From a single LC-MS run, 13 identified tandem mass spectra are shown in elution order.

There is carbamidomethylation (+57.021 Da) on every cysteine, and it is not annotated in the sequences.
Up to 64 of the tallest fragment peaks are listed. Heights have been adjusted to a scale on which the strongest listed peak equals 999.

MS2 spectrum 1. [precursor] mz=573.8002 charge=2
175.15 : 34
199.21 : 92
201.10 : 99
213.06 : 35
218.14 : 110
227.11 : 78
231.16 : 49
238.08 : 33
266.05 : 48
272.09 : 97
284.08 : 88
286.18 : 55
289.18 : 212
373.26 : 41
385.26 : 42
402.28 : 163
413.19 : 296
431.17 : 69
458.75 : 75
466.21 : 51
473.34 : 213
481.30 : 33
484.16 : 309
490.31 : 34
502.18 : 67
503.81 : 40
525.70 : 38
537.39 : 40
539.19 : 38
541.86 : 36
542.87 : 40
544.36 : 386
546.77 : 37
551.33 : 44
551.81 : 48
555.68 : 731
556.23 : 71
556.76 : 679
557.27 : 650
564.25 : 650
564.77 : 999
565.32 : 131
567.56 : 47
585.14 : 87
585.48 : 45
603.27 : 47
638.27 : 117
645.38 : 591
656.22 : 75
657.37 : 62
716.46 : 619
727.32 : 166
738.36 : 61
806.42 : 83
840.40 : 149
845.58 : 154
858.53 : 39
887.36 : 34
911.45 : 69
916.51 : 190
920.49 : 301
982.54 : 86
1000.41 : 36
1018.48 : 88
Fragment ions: 218.14 y2, 289.18 y3, 402.28 y4, 473.34 y5, 544.36 y6, 645.38 y7, 716.46 y8, 845.58 y9, 916.51 y10, 458.75 y10^2, 231.16 b2, 431.17 b4, 502.18 b5, 603.27 b6, 858.53 b9, 1000.41 b11, 201.10 y2-NH3, 272.09 y3-NH3, 385.26 y4-NH3, 213.06 b2-H2O, 284.08 b3-H2O, 413.19 b4-H2O, 484.16 b5-H2O, 656.22 b7-H2O, 727.32 b8-H2O, 840.40 b9-H2O, 911.45 b10-H2O, 982.54 b11-H2O, 564.77 precursor-H2O^2
Ranking:
1. ETAEATAALAAK (99%)
Protein: Gamma carbonic anhydrase (AB1Y20_008146, A0AB34IU48) | Position in protein: 215-226 | Species: Prymnesium parvum | Observed mass: 1145.586 Da

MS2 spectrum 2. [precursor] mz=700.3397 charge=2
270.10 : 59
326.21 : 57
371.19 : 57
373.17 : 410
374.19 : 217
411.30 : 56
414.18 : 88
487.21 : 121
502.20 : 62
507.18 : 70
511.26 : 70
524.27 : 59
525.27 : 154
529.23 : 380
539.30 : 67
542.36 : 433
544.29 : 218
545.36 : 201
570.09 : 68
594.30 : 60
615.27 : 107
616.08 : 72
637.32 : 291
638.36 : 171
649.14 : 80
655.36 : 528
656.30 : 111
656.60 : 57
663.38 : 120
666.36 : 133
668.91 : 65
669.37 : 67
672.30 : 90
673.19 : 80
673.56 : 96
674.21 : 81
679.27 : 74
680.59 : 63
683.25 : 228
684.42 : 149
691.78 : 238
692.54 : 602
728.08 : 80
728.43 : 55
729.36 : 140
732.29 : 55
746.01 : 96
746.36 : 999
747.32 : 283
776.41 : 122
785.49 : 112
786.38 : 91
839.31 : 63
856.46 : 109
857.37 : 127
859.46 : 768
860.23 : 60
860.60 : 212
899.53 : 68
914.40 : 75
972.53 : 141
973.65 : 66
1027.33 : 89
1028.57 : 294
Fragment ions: 487.21 y4, 544.29 y5, 672.30 y6, 785.49 y7, 502.20 b4, 615.27 b5, 728.43 b6, 856.46 b7, 839.31 b7-NH3, 373.17 y3 or b3, 1027.33 b9 or y9
Ranking:
1. DQEELLQGNPTR (99%)
Protein: PH domain-containing protein (AB1Y20_006145, A0AB34J552) | Position in protein: 151-162 | Species: Prymnesium parvum | Observed mass: 1398.665 Da

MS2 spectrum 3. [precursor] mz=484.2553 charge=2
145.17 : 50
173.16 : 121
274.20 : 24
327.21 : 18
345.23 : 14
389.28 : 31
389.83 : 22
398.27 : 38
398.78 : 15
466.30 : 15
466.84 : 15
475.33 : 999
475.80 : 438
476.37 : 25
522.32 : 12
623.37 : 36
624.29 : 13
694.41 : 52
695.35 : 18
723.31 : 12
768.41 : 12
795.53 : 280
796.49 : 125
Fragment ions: 623.37 y5, 694.41 y6, 795.53 y7, 398.27 y7^2, 173.16 b2, 274.20 b3, 345.23 b4, 327.21 b4-H2O, 145.17 a2, 475.33 precursor-H2O^2, 624.29 y5 M+1, 695.35 y6 M+1, 796.49 y7 M+1
Ranking:
1. TATATDIFK (99%)
Protein: Assimilatory sulfite reductase (ferredoxin) (AB1Y20_008650, A0AB34IV53) | Position in protein: 607-615 | Species: Prymnesium parvum | Observed mass: 966.496 Da

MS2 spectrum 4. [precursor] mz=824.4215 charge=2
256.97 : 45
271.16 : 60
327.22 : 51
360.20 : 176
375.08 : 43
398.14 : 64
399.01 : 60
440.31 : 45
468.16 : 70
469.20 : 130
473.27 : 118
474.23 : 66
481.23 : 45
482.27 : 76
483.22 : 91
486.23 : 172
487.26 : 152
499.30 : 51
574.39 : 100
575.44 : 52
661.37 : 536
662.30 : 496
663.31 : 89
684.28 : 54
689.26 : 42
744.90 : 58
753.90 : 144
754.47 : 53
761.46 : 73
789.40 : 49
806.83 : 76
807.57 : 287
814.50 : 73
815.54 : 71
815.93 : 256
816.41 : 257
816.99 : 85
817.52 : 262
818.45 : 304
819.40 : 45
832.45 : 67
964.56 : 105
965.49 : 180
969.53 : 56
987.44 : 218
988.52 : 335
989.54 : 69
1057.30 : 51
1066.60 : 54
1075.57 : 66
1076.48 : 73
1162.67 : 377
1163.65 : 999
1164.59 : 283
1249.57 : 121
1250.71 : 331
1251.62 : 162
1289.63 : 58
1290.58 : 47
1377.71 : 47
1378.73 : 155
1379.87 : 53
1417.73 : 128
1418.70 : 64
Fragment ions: 360.20 y3, 473.27 y4, 574.39 y5, 661.37 y6, 817.52 y8, 964.56 y9, 483.22 y9^2, 1162.67 y11, 1249.57 y12, 1377.71 y13, 689.26 y13^2, 271.16 b3, 486.23 b5, 684.28 b7, 987.44 b10, 468.16 b5-H2O, 469.20 b5-NH3, 814.50 b8-NH3, 969.53 b10-H2O, 816.41 precursor-NH3^2
Ranking:
1. AAQQSPTFGVSTLQGR (99%)
Protein: PPM-type phosphatase domain-containing protein (AB1Y20_021115, A0AB34JHV5) | Position in protein: 62-77 | Species: Prymnesium parvum | Observed mass: 1646.828 Da

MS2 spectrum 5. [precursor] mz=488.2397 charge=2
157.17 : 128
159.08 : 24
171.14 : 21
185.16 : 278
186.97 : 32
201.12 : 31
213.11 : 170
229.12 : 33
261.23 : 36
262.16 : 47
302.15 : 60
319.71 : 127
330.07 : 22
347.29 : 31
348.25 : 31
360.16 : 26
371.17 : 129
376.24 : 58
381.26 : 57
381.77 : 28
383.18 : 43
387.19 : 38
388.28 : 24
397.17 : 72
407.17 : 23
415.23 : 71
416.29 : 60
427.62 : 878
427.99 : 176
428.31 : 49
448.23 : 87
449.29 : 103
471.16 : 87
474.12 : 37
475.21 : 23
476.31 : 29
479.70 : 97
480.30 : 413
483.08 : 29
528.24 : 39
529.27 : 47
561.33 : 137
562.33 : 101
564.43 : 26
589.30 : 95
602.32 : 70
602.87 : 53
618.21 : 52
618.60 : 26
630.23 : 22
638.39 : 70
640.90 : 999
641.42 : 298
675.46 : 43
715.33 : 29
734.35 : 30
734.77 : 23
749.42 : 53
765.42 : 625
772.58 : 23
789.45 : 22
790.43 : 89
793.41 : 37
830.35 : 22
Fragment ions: 262.16 y2, 448.23 y3, 561.33 y4, 789.45 y6, 186.97 b2, 302.15 b3, 415.23 b4, 528.24 b5, 397.17 b4-H2O
Ranking:
1. ADDLIWDK (90%)
Protein: LOV domain-containing protein (AB1Y20_009768, A0AB34K2J2) | Position in protein: 319-326 | Species: Prymnesium parvum | Observed mass: 974.465 Da

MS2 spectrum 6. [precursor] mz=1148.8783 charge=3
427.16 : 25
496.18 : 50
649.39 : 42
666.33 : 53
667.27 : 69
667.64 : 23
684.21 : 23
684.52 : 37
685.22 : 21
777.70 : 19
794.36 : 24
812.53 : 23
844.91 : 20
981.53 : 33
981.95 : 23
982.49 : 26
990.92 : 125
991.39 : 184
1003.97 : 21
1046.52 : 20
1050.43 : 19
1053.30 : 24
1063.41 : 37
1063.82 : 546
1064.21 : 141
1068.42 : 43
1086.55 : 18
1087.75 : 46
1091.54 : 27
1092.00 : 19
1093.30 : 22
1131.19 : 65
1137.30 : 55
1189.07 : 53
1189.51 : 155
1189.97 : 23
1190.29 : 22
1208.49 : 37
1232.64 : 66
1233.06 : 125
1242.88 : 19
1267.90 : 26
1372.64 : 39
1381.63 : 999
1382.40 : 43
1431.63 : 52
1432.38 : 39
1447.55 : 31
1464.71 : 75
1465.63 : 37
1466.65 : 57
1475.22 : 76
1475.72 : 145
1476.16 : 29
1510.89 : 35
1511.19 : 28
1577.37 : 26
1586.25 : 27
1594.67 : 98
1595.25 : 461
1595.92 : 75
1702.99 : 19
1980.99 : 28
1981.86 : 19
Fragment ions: 1980.99 y19, 991.39 y19^2, 1189.51 y23^2, 1233.06 y24^2, 1381.63 y27^2, 1431.63 y28^2, 1475.22 y29^2, 1510.89 y30^2, 1595.25 y32^2, 1063.82 y32^3, 496.18 b6, 684.21 b8, 981.53 b11, 1068.42 b12, 1464.71 b16, 981.95 y19-H2O^2, 666.33 b8-H2O, 667.27 b8-NH3, 1447.55 b16-NH3, 1465.63 b16 M+1, 1981.86 y19 M+1
Ranking:
1. NAAPAASTPEASPVAEPPVETTNAESHVEAEAATK (90%)
Protein: peptidylprolyl isomerase (AB1Y20_015325, A0AB34K159) | Position in protein: 532-566 | Species: Prymnesium parvum | Observed mass: 3443.613 Da

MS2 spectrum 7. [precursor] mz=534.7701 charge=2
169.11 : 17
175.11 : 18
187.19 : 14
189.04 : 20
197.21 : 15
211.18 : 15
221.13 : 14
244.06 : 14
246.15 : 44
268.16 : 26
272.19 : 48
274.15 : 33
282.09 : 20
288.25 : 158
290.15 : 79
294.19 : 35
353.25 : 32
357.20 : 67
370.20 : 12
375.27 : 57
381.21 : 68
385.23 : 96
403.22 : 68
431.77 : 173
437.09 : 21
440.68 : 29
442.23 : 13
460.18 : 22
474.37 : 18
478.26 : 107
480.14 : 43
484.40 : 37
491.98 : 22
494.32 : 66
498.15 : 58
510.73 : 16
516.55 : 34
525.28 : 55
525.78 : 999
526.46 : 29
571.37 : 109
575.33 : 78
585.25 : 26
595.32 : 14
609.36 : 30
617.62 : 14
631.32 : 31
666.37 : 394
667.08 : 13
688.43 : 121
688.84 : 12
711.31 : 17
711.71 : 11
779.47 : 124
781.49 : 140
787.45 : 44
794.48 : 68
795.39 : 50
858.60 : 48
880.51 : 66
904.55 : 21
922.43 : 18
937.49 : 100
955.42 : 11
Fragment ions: 294.19 y2, 494.32 y4, 609.36 y5, 666.37 y6, 779.47 y7, 880.51 y8, 937.49 y9, 290.15 b3, 403.22 b4, 460.18 b5, 575.33 b6, 922.43 b9, 431.77 y8-H2O^2, 272.19 b3-H2O, 385.23 b4-H2O, 904.55 b9-H2O, 375.27 a4, 525.78 precursor-H2O^2
Ranking:
1. MGTIGDSIFK (98%)
Protein: CSC1/OSCA1-like cytosolic domain-containing protein (AB1Y20_010460, A0AB34IPL9) | Position in protein: 836-845 | Species: Prymnesium parvum | Observed mass: 1067.526 Da

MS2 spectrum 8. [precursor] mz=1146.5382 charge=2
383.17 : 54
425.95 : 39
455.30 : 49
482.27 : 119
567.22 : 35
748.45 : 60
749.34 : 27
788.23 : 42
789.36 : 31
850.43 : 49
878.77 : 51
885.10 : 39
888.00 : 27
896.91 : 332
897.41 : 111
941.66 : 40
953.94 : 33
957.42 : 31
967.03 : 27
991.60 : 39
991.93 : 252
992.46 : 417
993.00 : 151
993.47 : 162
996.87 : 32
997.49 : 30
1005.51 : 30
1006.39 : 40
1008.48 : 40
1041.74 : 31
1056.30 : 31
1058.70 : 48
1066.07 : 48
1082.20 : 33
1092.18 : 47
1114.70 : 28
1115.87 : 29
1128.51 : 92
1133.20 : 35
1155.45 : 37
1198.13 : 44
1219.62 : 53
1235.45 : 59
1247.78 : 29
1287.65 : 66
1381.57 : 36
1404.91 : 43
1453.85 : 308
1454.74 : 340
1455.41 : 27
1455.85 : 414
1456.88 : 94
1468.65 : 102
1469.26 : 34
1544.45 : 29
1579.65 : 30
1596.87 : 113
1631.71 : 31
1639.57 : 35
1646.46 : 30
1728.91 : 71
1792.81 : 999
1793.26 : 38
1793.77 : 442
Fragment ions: 748.45 y8, 1005.51 y10, 1381.57 y13, 1468.65 y14, 1596.87 y15, 1792.81 y17, 896.91 y17^2, 1058.70 b10, 1287.65 b12, 1631.71 b15, 1579.65 y15-NH3, 888.00 y17-H2O^2, 383.17 b4-H2O, 482.27 b5-H2O, 1455.85 b13-H2O, 749.34 y8 M+1, 1456.88 b13-H2O M+1
Ranking:
1. AEVTVPVQSM(+15.99)NDWASAGSDLAK (90%)
Protein: EF-hand domain-containing protein (AB1Y20_013672, A0AB34IHZ3) | Position in protein: 589-610 | Species: Prymnesium parvum | Observed mass: 2291.062 Da

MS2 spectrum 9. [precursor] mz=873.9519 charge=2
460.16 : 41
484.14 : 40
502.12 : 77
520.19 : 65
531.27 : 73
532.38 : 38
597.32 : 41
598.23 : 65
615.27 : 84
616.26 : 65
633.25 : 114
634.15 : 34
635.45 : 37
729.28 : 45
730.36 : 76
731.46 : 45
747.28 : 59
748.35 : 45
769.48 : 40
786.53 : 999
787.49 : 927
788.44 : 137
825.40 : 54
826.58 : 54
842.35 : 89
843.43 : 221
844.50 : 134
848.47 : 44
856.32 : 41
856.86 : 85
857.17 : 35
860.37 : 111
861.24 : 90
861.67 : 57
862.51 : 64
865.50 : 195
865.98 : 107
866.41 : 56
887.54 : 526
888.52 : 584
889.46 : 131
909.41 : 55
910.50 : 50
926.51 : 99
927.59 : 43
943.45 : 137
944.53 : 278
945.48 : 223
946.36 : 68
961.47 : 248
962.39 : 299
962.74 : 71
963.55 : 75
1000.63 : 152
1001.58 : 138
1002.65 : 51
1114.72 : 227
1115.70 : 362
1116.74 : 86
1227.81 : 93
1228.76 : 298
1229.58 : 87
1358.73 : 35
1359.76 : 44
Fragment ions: 531.27 y5, 786.53 y8, 887.54 y9, 1000.63 y10, 1114.72 y11, 1227.81 y12, 1358.73 y13, 520.19 b5, 633.25 b6, 747.28 b7, 860.37 b8, 961.47 b9, 769.48 y8-NH3, 615.27 b6-H2O, 729.28 b7-H2O, 730.36 b7-NH3, 842.35 b8-H2O, 843.43 b8-NH3, 943.45 b9-H2O, 944.53 b9-NH3, 634.15 b6 M+1, 731.46 b7-NH3 M+1, 844.50 b8-NH3 M+1
Ranking:
1. GETTMINLTPSAATLAR (99%)
Protein: Calmodulin (AB1Y20_001329, A0AB34KD48) | Position in protein: 377-393 | Species: Prymnesium parvum | Observed mass: 1745.889 Da

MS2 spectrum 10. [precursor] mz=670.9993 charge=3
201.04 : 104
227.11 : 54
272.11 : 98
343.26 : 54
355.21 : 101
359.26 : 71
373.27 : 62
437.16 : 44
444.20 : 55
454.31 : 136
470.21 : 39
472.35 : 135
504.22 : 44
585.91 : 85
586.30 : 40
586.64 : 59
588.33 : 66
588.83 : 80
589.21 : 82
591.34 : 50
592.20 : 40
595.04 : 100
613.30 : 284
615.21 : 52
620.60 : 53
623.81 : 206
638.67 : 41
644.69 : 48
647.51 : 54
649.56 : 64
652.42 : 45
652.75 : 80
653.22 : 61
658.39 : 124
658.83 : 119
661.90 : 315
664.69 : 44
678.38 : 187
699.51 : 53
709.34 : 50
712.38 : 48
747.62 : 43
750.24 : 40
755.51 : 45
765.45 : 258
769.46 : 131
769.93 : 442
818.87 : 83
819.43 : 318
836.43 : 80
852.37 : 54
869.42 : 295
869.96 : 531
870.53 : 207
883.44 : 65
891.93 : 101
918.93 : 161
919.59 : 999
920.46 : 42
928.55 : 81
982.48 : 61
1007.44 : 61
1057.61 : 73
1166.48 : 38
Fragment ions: 678.38 y6, 765.45 y7, 836.43 y8, 1007.44 y10, 504.22 y10^2, 891.93 y17^2, 595.04 y17^3, 647.51 b6, 588.33 b11^2, 623.81 b12^2, 819.43 y8-NH3, 658.39 b13-H2O^2, 201.04 a2
Ranking:
1. DLPLHAPMEGNASPFSSLK (90%)
Protein: AB hydrolase-1 domain-containing protein (AB1Y20_018301, A0AB34JRC2) | Position in protein: 288-306 | Species: Prymnesium parvum | Observed mass: 2009.976 Da

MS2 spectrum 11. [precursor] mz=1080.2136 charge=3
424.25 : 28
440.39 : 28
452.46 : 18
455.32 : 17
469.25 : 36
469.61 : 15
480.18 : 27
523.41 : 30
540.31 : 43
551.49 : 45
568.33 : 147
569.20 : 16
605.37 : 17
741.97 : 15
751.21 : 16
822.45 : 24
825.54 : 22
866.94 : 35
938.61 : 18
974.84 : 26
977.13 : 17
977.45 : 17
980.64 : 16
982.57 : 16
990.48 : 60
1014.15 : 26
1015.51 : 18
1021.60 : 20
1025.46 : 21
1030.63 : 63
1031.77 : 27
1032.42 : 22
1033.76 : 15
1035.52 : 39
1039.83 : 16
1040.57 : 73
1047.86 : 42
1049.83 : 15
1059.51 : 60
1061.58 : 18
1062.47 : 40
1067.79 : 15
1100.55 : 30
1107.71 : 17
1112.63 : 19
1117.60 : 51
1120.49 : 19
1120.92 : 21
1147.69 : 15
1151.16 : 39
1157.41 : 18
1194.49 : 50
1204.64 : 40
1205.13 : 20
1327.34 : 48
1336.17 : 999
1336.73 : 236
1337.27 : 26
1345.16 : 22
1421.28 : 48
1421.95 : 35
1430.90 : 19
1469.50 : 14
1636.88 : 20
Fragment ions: 1035.52 y9, 866.94 y15^2, 1100.55 y20^2, 1151.16 y21^2, 1194.49 y22^2, 1336.17 y25^2, 1421.28 y27^2, 568.33 b6, 1336.73 b14, 1327.34 y25-H2O^2, 1021.60 b11-H2O, 540.31 a6, 569.20 b6 M+1
Ranking:
1. VVAQGLPADSTPLSAVMTPRPDTM(+15.99)LPTDSVR (85%)
2. VVAQGLPADSTPLSAVM(+15.99)TPRPDTMLPTDSVR (5%)
Positional isomers that this scan does not fully resolve.
Protein: CBS domain-containing protein (AB1Y20_017020, A0AB34IC73) | Position in protein: 260-290 | Species: Prymnesium parvum | Observed mass: 3237.619 Da

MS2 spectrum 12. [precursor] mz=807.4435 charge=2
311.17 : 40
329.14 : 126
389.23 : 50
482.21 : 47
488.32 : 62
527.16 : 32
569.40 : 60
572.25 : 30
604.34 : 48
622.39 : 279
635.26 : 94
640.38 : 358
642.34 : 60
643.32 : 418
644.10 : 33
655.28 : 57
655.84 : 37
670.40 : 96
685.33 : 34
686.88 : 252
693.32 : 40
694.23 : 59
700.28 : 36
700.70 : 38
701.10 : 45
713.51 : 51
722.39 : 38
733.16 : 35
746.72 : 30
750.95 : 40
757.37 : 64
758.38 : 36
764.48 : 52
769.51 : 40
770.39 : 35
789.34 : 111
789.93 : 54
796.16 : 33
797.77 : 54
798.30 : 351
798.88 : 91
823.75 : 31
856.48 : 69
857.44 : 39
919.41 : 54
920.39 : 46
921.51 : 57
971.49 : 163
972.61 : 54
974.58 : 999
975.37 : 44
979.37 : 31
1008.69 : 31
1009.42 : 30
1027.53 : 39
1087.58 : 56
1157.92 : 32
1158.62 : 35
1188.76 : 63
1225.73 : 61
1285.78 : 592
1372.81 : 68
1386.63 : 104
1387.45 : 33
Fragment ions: 389.23 y3, 488.32 y4, 635.26 y5, 764.48 y6, 974.58 y8, 1087.58 y9, 1188.76 y10, 1285.78 y11, 643.32 y11^2, 1372.81 y12, 686.88 y12^2, 722.39 y13^2, 329.14 b4, 640.38 b7, 1225.73 b12, 311.17 b4-H2O, 622.39 b7-H2O, 798.30 precursor-H2O^2
Ranking:
1. GLASPTLPLEFVQNK (99%)
Protein: UTP--glucose-1-phosphate uridylyltransferase (AB1Y20_007697, A0AB34IXM8) | Position in protein: 161-175 | Species: Prymnesium parvum | Observed mass: 1612.872 Da

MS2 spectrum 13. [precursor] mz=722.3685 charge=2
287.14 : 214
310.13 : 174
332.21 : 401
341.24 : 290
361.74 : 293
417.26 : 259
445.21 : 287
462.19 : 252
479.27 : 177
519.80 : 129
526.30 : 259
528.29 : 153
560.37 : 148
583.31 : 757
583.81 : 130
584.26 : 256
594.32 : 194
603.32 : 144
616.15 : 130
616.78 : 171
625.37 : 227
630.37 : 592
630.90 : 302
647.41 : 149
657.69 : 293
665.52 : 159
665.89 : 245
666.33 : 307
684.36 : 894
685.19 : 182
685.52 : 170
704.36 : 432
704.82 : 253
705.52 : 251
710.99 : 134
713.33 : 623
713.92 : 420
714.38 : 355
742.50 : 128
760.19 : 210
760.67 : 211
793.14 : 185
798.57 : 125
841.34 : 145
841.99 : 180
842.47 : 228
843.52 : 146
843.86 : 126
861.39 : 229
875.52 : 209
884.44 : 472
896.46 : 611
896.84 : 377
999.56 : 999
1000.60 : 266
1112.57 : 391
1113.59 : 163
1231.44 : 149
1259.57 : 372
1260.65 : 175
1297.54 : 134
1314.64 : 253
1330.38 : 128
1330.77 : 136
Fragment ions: 310.13 y2, 526.30 y4, 583.31 y5, 684.36 y6, 884.44 y8, 999.56 y9, 1112.57 y10, 1259.57 y11, 630.37 y11^2, 1330.77 y12, 665.89 y12^2, 332.21 b3, 445.21 b4, 560.37 b5, 647.41 b6, 861.39 b8, 1297.54 b12, 742.50 b7-H2O, 417.26 a4, 713.33 precursor-H2O^2, 685.19 y6 M+1, 1000.60 y9 M+1, 1113.59 y10 M+1, 1260.65 y11 M+1
Ranking:
1. LAFLDSLTGSEYK (99%)
Protein: Myosin motor domain-containing protein (AB1Y20_015654, A0AB34JYI2) | Position in protein: 760-772 | Species: Prymnesium parvum | Observed mass: 1442.722 Da

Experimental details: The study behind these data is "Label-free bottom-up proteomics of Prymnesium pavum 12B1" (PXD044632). Origin (species): Prymnesium parvum. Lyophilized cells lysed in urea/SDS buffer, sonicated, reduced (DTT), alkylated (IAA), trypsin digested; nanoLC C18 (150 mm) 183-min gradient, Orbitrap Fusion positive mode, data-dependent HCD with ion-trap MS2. Conditions of this sample: strain: 12B1; material: lyophilized cell pellet; extract: tryptic peptides (urea/SDS lysate). Enzymatic digestion was performed using trypsin. MS/MS on Orbitrap Fusion, fragmentation by CID. Fragments were measured at unit resolution, so match them within 0.5 m/z.